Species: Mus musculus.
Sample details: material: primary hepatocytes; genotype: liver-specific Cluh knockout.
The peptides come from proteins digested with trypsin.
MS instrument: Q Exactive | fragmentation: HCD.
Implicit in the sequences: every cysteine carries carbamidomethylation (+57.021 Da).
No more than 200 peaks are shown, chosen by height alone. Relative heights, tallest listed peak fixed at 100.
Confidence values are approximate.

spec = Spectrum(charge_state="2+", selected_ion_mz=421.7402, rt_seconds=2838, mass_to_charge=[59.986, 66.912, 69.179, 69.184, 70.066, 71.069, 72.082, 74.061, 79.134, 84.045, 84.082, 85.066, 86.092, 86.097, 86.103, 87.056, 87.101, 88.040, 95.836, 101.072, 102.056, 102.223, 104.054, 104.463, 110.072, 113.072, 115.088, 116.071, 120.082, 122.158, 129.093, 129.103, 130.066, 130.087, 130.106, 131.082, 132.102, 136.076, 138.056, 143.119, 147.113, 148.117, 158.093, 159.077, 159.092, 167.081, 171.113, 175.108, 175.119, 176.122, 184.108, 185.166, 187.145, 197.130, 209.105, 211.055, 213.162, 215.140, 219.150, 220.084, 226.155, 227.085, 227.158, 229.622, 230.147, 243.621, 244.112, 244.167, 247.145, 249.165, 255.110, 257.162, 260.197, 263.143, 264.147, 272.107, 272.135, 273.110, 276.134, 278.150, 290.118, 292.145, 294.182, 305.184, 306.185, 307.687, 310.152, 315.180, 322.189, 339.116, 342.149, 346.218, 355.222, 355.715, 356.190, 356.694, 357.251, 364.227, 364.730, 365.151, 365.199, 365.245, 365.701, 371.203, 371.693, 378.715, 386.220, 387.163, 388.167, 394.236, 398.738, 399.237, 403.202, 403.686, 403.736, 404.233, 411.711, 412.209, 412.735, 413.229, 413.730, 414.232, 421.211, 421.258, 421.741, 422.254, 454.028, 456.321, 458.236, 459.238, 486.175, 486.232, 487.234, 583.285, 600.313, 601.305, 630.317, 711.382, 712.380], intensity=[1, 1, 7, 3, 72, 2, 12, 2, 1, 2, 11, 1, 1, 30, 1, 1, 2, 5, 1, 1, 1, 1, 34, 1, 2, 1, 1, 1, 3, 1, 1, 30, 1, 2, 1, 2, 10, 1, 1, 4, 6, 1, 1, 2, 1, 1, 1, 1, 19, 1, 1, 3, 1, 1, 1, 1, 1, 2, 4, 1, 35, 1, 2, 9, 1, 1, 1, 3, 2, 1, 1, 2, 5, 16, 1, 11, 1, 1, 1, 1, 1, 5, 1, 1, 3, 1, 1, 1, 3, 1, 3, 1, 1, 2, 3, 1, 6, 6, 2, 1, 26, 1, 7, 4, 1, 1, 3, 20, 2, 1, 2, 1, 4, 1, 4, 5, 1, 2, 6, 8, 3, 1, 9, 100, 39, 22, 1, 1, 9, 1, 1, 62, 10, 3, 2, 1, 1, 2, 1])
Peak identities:
  70.066 immonium P
  71.069 immonium P iso1
  72.082 immonium V
  84.082 immonium K-NH3
  86.097 immonium L/I
  87.101 immonium L/I iso1
  88.040 a1
  132.102 y1
  197.130 int VP
  226.155 int PK
  227.158 int PK iso1
  243.621 b4^2
  255.110 b2-NH3
  260.197 y2
  272.135 b2
  292.145 b5^2
  355.222 y6-H2O^2
  355.715 y6-NH3^2
  356.190 b6^2
  356.694 b6^2 iso1
  357.251 y3
  364.227 y6^2
  364.730 y6^2 iso1
  371.203 int RDV
  387.163 b3
  388.167 b3 iso1
  412.735 prec-H2O^2
  413.229 prec-NH3^2
  413.730 prec-NH3^2 iso1
  414.232 prec-NH3^2 iso2
  421.741 prec^2
  456.321 y4
  458.236 a4
  459.238 a4 iso1
  486.232 b4
  487.234 b4 iso1
  583.285 b5
  711.382 b6
  712.380 b6 iso1
Putative peptide: DRDVPKL
P(correct): 0.99
Next best: -
Modifications: none; Chemical formula: C36H63N11O12; Calculated mass: 841.4658 Da; Bond coverage: 6 of 6; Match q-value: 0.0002; Residues the ladder does not order: none